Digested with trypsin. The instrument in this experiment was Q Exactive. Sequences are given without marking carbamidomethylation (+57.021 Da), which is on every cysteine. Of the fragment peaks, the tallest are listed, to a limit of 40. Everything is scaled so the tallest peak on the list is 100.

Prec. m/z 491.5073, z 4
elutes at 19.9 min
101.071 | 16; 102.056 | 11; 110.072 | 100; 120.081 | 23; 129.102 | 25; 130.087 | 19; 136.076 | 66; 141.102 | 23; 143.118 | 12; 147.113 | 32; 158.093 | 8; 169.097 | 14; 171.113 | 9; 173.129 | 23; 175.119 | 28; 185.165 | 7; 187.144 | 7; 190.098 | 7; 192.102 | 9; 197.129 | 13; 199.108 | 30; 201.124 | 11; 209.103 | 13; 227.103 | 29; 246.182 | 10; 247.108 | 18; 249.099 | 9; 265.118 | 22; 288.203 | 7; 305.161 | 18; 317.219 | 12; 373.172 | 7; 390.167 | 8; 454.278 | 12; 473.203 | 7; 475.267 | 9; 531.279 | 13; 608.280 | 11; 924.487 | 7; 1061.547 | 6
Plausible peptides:
1) APEYTVLQHNDQLHAVK, 0.90
Error: +2.1 ppm | Share of listed intensity explained: 76% | Bonds covered: 7 of 16 | Precursor neutral mass: 1962.000 Da
Marked peaks:
110.072: Imm-H
136.076: Imm-Y
147.113: y1
199.108: internal PE-CO
227.103: internal PE
129.102: y1-H2O
141.102: a2
173.129: internal TV-CO
265.118: internal YT
130.087: y1-NH3
247.108: internal YT-H2O
101.071: Imm-Q
169.097: b2
531.279: y9 2+
209.103: internal HA
317.219: y3
454.278: y4
143.118: internal AV-CO
102.056: Imm-E
201.124: internal TV
246.182: y2
171.113: internal AV
390.167: internal PEY
924.487: y8
1061.547: y9